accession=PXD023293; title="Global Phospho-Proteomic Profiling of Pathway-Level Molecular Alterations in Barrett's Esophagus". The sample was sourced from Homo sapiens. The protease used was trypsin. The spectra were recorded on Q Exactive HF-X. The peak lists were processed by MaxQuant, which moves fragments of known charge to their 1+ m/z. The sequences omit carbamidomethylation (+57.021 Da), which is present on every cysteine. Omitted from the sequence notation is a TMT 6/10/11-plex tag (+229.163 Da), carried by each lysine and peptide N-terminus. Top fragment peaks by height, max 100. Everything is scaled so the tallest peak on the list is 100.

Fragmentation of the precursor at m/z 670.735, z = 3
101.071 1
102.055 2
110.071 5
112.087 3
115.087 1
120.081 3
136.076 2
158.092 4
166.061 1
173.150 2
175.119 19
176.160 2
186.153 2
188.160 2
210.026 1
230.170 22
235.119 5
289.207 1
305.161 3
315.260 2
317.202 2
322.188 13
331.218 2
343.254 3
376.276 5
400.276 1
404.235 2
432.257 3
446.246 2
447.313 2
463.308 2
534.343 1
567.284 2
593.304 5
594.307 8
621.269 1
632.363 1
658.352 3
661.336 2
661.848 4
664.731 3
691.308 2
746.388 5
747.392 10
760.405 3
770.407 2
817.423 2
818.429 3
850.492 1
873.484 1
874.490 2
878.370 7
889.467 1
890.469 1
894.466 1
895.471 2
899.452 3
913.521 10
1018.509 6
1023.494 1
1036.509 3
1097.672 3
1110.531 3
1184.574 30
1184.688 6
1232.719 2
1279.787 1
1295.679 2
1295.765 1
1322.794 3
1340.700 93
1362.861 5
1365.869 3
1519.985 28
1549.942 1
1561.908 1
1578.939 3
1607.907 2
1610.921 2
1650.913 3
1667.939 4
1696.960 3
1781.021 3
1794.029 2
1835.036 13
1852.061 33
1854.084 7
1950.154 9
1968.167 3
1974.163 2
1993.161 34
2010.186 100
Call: LGPGKGEVRPELGSR, fairly high, 90%
Chemical formula: C82[13C]8H154N24[15N]2O25; Explained intensity: 30%; Source protein: Multifunctional protein CAD (CAD, P27708); Species: Homo sapiens; Residues the ladder does not order: P3-E7, V8-R9, P10-E11, L12-S14
Matched peaks: y1 (175.119); y4 (432.257); y6 (658.352); y8 (913.521); y13 (1610.921); y14 (1667.939); b1 (343.254); b2 (400.276); b7 (1097.672); b11 (1578.939); y1-NH3 (158.092); y14-NH3 (1650.913); b11-NH3 (1561.908); a1 (315.260); precursor-H2O 3+ (664.731); precursor (2010.186); immonium E (102.055); immonium R-NH3 (112.087); intact tag (230.170)